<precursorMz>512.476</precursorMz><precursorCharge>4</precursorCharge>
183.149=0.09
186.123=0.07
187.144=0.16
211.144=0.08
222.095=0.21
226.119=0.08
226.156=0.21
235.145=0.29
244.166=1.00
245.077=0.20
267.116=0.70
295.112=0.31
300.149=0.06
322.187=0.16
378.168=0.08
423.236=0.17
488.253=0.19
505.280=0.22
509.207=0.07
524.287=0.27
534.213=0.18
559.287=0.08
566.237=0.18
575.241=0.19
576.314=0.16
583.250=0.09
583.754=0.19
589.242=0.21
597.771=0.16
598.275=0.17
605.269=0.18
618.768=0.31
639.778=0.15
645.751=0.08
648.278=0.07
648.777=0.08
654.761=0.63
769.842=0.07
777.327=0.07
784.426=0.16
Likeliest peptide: MYVDEIFSGLDYANFPK and a calcium ion in place of two protons (+37.947 Da), position not fixed by the fragments 0.40 / something unlisted 0.60
Measured neutral mass: 2045.875 Da
Labelled peaks:
244.166	y2
505.280	y4
576.314	y5
575.241	y10(2+)
648.777	y11(2+)
769.842	y13(2+)
295.112	b2
509.207	b4
226.156	y2-H2O
488.253	y4-NH3
559.287	y5-NH3
566.237	y10-H2O(2+)
639.778	y11-H2O(2+)
267.116	a2
245.077	int DE
378.168	int YVD

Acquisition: Proteomics of empty E. coli prey bdelloplasts left after predation by a Bdellovibrio bacteriovorus mutant lacking the MIDAS adhesin gene bd0875. The aim was to show that predator proteins secreted during failed invasion remain in the dead prey. A single enriched sample was analysed. The protease used was trypsin. The spectra come from Q Exactive, and fragmentation was by HCD.